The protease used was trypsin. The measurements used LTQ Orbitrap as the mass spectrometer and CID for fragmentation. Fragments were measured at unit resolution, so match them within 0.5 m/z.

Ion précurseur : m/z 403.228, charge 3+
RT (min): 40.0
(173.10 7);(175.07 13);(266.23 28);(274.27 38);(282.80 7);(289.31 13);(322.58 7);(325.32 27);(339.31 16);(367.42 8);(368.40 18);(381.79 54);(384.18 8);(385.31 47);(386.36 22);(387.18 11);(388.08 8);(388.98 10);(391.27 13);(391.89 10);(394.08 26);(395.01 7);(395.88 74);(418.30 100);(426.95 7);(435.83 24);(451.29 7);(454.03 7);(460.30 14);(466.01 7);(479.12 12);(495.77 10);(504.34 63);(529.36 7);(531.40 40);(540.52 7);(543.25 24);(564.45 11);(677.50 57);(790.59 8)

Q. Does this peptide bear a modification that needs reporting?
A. Yes. To report: carbamidomethylation on C7.

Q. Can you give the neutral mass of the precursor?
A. Evaluating 3 × (m/z − 1.00728) gives 1206.662 Da.

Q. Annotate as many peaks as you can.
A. 266.23 y4++ | 282.80 b5++ | 322.58 y5++ | 339.31 b6++ | 418.30 b4-H2O+ | 531.40 y4+ or b9++ | 540.52 y9++ | 564.45 b5+ | 677.50 b6+

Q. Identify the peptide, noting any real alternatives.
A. KAVHKIC[+57.0215]HSK, high, 95%

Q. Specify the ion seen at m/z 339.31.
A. m/z 339.31 represents b6++, namely the first 6 residues (KAVHKI), charge 2+.

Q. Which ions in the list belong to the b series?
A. b5 and b6.